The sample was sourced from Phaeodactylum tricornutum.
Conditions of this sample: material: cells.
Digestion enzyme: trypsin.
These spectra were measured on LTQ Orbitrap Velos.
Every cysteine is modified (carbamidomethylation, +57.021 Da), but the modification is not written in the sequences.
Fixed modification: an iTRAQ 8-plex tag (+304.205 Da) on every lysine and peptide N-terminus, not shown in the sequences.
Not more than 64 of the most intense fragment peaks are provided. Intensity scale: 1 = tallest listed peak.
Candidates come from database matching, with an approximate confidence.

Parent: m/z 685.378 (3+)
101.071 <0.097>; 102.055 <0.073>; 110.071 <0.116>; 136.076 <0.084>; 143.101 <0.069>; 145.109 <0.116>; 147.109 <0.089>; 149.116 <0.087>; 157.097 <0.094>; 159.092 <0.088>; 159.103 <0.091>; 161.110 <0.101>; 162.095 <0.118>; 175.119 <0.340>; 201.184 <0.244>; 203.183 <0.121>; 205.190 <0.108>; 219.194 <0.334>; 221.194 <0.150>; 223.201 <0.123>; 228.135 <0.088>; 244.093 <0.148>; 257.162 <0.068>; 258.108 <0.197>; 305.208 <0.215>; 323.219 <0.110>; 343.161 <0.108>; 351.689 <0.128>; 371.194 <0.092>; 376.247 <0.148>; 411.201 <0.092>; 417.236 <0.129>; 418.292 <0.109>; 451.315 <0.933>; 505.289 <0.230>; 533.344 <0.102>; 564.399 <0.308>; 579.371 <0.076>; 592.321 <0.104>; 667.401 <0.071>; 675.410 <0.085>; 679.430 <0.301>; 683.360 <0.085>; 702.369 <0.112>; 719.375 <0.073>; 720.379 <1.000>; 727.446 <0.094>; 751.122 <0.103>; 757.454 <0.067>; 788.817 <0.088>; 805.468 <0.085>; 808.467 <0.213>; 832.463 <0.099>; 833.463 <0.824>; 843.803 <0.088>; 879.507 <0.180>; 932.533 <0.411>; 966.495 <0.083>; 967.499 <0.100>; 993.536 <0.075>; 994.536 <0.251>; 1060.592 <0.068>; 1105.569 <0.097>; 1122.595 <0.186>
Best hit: AQ[+0.9840]SQIVQDAEDIK
Assignment confidence: very strong
Theoretical neutral mass: 2053.1153 Da
Share of listed intensity explained: 55%
Bonds covered: 12 of 12
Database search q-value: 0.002
Source protein: ATP synthase subunit b (PHATR_43841, B5Y4I1)
Residues: 217-229
Taxon: Phaeodactylum tricornutum
Precursor neutral mass: 2053.112 Da
Fragment matches: {"y1 +K": 451.315, "y2 +I": 564.399, "y3 +D": 679.430, "y4 +E": 808.467, "y5 +A": 879.507, "y6 +D": 994.536, "y7 +Q": 1122.595, "b1 +A": 376.247, "b2 +Q[+0.9840]": 505.289, "b3 +S": 592.321, "b4 +Q": 720.379, "b5 +I": 833.463, "b6 +V": 932.533, "b7 +Q": 1060.592, "y7-NH3": 1105.569, "b4-H2O": 702.369, "a5": 805.468, "internal VQ": 228.135, "internal QD": 244.093, "internal VQD": 343.161, "immonium Q": 101.071, "immonium E": 102.055}